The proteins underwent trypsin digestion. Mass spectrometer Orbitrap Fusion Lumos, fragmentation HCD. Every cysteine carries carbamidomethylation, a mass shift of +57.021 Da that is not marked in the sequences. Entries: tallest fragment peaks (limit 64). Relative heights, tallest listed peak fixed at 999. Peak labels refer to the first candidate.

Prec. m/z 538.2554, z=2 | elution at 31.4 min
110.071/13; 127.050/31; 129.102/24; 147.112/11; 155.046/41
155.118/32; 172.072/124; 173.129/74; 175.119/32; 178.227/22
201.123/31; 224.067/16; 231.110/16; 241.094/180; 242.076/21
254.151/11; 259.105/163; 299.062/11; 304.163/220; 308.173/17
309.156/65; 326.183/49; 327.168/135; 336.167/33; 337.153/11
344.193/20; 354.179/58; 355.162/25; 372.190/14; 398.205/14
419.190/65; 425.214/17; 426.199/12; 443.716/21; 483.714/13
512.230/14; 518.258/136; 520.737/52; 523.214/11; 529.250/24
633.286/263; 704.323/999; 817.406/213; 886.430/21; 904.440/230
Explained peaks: 155.046: b2-NH3, 172.072: b2, 173.129: int(SI-CO), 175.119: y1, 201.123: int(SI), 231.110: a3, 241.094: b3-H2O, 242.076: b3-NH3, 259.105: b3, 304.163: y2, 344.193: a4, 354.179: b4-H2O, 355.162: b4-NH3, 372.190: b4, 419.190: y3, 425.214: b5-H2O, 426.199: b5-NH3, 443.716: y8-H2O²⁺, 518.258: y4, 529.250: precursor-H2O²⁺, 633.286: y5, 704.323: y6, 817.406: y7, 886.430: y8-H2O, 904.440: y8
Suggested sequence: GNSIADVDER, 99%
Mods: none
Molecular formula: C42H70N14O19
Mass error: +1.9 ppm
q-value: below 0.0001
Precursor neutral mass: 1074.496 Da